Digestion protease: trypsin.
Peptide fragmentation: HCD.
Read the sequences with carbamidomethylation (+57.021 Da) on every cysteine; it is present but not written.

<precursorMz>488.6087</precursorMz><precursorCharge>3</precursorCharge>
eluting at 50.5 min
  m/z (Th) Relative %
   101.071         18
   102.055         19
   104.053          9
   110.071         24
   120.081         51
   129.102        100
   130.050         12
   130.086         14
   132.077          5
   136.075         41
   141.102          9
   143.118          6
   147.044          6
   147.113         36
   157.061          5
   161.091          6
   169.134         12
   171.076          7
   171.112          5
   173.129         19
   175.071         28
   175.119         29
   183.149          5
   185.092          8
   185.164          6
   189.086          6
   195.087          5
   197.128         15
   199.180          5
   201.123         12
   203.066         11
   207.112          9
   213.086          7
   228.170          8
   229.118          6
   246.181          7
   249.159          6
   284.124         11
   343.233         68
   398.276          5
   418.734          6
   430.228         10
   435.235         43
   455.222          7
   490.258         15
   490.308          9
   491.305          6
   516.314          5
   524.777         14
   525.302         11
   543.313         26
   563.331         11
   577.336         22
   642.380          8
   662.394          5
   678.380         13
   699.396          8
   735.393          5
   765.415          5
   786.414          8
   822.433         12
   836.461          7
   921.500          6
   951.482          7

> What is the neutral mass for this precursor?
Computed: 1462.804 Da. Method: (m/z − 1.00728) × 3.

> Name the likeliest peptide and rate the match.
DSVKIVGSTSFPVK - 0.99

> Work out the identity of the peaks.
F immonium = 120.081; y1-H2O = 129.102; y1-NH3 = 130.086; y1 = 147.113; int(ST-CO) = 161.091; int(PV-CO) = 169.134; int(ST-H2O) = 171.076; a2 = 175.071; int(ST) = 189.086; int(PV) = 197.128; b2 = 203.066; y2-H2O = 228.170; y2 = 246.181; b3-H2O = 284.124; y3 = 343.233; int(KIVG) = 398.276; b4 = 430.228; b9-H2O^2 = 435.235; y4 = 490.308; b5-H2O = 525.302; b5 = 543.313; y5 = 577.336; b6 = 642.380; y6 = 678.380; b7 = 699.396; y7 = 765.415; y8 = 822.433; y9 = 921.500

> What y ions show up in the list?
y1, y2, y3, y4, y5, y6, y7, y8 and y9.